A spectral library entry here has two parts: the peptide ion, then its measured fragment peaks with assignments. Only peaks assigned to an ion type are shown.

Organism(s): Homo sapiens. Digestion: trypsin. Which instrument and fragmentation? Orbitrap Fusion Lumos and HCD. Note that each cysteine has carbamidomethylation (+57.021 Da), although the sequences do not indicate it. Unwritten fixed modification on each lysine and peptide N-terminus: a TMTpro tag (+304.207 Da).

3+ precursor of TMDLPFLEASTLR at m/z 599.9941
- {120.081, 9452} [imm. F]
- {175.119, 3002} [y1]
- {305.214, 3167} [tag ion]
- {358.212, 604} [int(LPF)]
- {406.262, 702} [b1]
- {476.281, 1398} [y4]
- {547.318, 3206} [y5]
- {565.315, 1592} [y10-NH3²⁺]
- {652.328, 10000} [b3]
- {676.360, 4910} [y6]
- {737.417, 887} [a4]
- {765.411, 7823} [b4]
- {789.442, 3912} [y7]
- {936.510, 3763} [y8]
- {1009.530, 1641} [b6]
- {1033.564, 2860} [y9]
ID confidence: confident